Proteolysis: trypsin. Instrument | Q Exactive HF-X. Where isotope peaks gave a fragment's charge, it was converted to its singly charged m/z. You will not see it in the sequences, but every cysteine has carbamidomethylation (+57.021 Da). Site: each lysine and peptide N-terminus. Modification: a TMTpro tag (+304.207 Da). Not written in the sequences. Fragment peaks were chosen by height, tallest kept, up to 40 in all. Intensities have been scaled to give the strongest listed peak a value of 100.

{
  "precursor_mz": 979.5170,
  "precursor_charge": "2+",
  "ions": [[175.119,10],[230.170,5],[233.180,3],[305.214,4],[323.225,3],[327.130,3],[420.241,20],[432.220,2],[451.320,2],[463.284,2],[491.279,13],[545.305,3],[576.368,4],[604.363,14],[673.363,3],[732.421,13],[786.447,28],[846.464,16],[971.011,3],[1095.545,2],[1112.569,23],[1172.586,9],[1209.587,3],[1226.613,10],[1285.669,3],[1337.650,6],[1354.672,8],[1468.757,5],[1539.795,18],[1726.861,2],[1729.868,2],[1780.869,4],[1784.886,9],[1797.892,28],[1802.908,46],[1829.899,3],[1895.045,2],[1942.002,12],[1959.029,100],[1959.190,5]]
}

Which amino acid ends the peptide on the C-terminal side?
R = arginine.

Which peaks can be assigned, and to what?
y1 = 175.12; y3 = 432.22; y4 = 545.31; y5 = 673.36; y6 = 786.45; y9 = 1112.57; y10 = 1226.61; y11 = 1354.67; b1 = 420.24; b2 = 491.28; b3 = 604.36; b4 = 732.42; b5 = 846.46; b8 = 1172.59; b9 = 1285.67; y9-NH3 = 1095.55; y10-NH3 = 1209.59; y11-NH3 = 1337.65; a2 = 463.28; a3 = 576.37; prec-NH3²⁺ = 971.01; int(PND) = 327.13; whole tag = 305.21

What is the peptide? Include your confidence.
DAIQNPNDIQLQER (confidence 0.99)

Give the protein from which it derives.
Protein FAM49A isoform X1 (LOC103067338, A0A9F2R6S3), residues 65 to 78.

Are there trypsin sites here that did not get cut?
No, none.

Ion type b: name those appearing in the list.
b1, b2, b3, b4, b5, b8 and b9.